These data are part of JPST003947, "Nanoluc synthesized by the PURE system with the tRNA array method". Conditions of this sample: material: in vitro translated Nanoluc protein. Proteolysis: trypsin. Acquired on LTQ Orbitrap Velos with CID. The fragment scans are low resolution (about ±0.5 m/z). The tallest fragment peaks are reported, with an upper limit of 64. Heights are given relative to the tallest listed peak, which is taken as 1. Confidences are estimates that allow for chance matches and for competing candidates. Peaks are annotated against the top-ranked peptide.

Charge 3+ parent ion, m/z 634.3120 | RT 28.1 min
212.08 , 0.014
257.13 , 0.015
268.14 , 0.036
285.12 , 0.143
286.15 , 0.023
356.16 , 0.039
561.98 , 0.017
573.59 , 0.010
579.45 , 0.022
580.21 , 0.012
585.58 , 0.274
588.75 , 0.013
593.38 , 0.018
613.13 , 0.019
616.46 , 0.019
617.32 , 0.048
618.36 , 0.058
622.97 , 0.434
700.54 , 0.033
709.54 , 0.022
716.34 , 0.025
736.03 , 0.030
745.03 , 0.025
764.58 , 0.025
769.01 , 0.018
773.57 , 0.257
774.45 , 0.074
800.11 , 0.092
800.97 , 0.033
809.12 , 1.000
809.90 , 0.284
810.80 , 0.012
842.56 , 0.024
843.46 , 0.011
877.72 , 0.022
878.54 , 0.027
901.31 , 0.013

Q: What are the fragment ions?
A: b2 (285.12); b3 (356.16); y5 (579.45); y17+++ or b17+++ (585.58); y13++ (709.54); y6 (716.34); y14-H2O++ (736.03); y14++ (745.03); y15++ (773.57); y16-H2O++ (800.11); y16++ (809.12); b16++ (842.56)

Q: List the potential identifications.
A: FHAGANVGCGRDHTLFAK
Chance of being right: 0.99